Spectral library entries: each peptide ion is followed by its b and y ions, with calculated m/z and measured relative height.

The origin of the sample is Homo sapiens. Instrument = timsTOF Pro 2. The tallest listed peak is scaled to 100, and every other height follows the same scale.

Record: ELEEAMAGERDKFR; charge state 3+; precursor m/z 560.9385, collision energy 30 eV
#1 [243.134, 11] [b2]
#2 [322.187, 3] [y2]
#3 [361.209, 21] [y5^2]
#4 [425.730, 20] [y6^2]
#5 [450.282, 16] [y3]
#6 [454.241, 27] [y7^2]
#7 [489.759, 33] [y8^2]
#8 [555.280, 82] [y9^2]
#9 [565.309, 17] [y4]
#10 [590.798, 100] [y10^2]
#11 [616.267, 3] [b11^2]
#12 [655.320, 81] [y11^2]
#13 [719.841, 18] [y12^2]
#14 [776.383, 16] [y13^2]

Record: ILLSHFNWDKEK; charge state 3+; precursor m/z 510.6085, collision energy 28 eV
#1 [227.175, 14] [b2]
#2 [519.277, 62] [y4]
#3 [552.267, 95] [y8^2]
#4 [595.783, 36] [y9^2]
#5 [652.325, 45] [y10^2]
#6 [708.867, 61] [y11^2]
#7 [819.400, 15] [y6]
#8 [966.468, 100] [y7]
#9 [1190.559, 40] [y9]

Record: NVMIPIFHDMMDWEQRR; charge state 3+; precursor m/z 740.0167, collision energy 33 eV
#1 [230.143, 72] [y3^2]
#2 [345.159, 58] [b3]
#3 [387.704, 36] [y5^2]
#4 [458.243, 17] [b4]
#5 [459.279, 44] [y3]
#6 [633.771, 41] [y9^2]
#7 [702.301, 39] [y10^2]
#8 [774.401, 14] [y5]
#9 [775.835, 21] [y11^2]
#10 [880.903, 100] [y13^2]
#11 [889.427, 16] [y6]
#12 [937.445, 31] [y14^2]
#13 [1002.966, 50] [y15^2]
#14 [1198.575, 7] [b10]
#15 [1403.594, 21] [y10]

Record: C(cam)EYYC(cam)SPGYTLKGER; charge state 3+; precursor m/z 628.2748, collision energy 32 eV
#1 [181.095, 29] [y3^2]
#2 [290.081, 47] [b2]
#3 [301.685, 41] [y5^2]
#4 [361.183, 96] [y3]
#5 [433.740, 59] [y7^2]
#6 [453.144, 100] [b3]
#7 [489.278, 28] [y4]
#8 [510.777, 97] [y9^2]
#9 [554.293, 16] [y10^2]
#10 [602.362, 33] [y5]
#11 [616.207, 65] [b4]
#12 [634.309, 13] [y11^2]
#13 [703.410, 32] [y6]
#14 [923.495, 68] [y8]
#15 [1020.547, 68] [y9]
#16 [1107.579, 60] [y10]
#17 [1267.610, 15] [y11]
#18 [1430.673, 17] [y12]

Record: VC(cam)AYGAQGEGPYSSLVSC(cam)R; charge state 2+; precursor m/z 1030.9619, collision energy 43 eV
#1 [331.143, 94] [b3]
#2 [335.150, 22] [y2]
#3 [422.182, 44] [y3]
#4 [521.250, 100] [y4]
#5 [634.334, 86] [y5]
#6 [807.345, 68] [b8]
#7 [808.398, 76] [y7]
#8 [936.388, 22] [b9]
#9 [1068.514, 52] [y9]
#10 [1125.536, 84] [y10]
#11 [1254.578, 60] [y11]
#12 [1311.600, 58] [y12]
#13 [1439.658, 76] [y13]
#14 [1567.717, 42] [y15]

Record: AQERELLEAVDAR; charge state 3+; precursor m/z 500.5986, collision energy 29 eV
#1 [246.156, 37] [y2]
#2 [361.183, 26] [y3]
#3 [364.190, 32] [b6^2]
#4 [420.732, 30] [b7^2]
#5 [460.251, 42] [y4]
#6 [485.247, 39] [b4]
#7 [485.254, 32] [b8^2]
#8 [531.289, 100] [y5]
#9 [586.325, 28] [y10^2]
#10 [614.289, 39] [b5]
#11 [650.846, 31] [y11^2]
#12 [660.331, 53] [y6]
#13 [663.338, 7] [b12^2]
#14 [714.876, 32] [y12^2]
#15 [727.373, 71] [b6]
#16 [773.415, 36] [y7]
#17 [840.457, 14] [b7]
#18 [969.500, 29] [b8]
#19 [1015.542, 17] [y9]
#20 [1040.537, 29] [b9]

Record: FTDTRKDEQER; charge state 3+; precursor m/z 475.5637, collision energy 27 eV
#1 [432.220, 9] [y3]
#2 [480.746, 22] [y7^2]
#3 [531.270, 100] [y8^2]
#4 [561.263, 20] [y4]
#5 [561.265, 19] [b9^2]
#6 [588.784, 34] [y9^2]
#7 [621.299, 14] [b5]
#8 [625.786, 9] [b10^2]
#9 [639.308, 19] [y10^2]
#10 [676.290, 7] [y5]
#11 [804.385, 3] [y6]
#12 [1121.522, 3] [b9]

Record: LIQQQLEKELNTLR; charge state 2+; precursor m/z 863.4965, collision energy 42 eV
#1 [355.234, 96] [b3]
#2 [389.251, 100] [y3]
#3 [483.293, 91] [b4]
#4 [503.294, 40] [y4]
#5 [611.351, 78] [b5]
#6 [616.378, 53] [y5]
#7 [724.435, 15] [b6]
#8 [745.420, 32] [y6]
#9 [853.478, 71] [b7]
#10 [873.515, 44] [y7]
#11 [981.573, 38] [b8]
#12 [1002.558, 87] [y8]
#13 [1110.615, 75] [b9]
#14 [1115.642, 35] [y9]
#15 [1223.699, 54] [b10]
#16 [1243.700, 40] [y10]
#17 [1337.742, 49] [b11]
#18 [1371.759, 21] [y11]
#19 [1438.790, 32] [b12]
#20 [1551.874, 18] [b13]

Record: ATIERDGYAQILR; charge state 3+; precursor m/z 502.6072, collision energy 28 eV
#1 [288.203, 15] [y2]
#2 [401.287, 65] [y3]
#3 [529.346, 61] [y4]
#4 [546.301, 15] [y9^2]
#5 [600.383, 80] [y5]
#6 [610.823, 69] [y10^2]
#7 [667.365, 88] [y11^2]
#8 [686.347, 72] [b6]
#9 [717.889, 100] [y12^2]
#10 [743.368, 72] [b7]
#11 [763.446, 15] [y6]
#12 [820.468, 28] [y7]
#13 [906.432, 71] [b8]
#14 [935.495, 15] [y8]

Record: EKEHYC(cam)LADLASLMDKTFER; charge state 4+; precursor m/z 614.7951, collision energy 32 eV
#1 [524.246, 48] [b4]
#2 [552.278, 67] [y4]
#3 [573.748, 19] [b9^2]
#4 [599.300, 56] [y10^2]
#5 [680.373, 96] [y5]
#6 [713.356, 46] [y12^2]
#7 [795.400, 42] [y6]
#8 [847.340, 52] [b6]
#9 [960.424, 77] [b7]
#10 [1126.556, 48] [y9]
#11 [1146.488, 100] [b9]
#12 [1197.593, 23] [y10]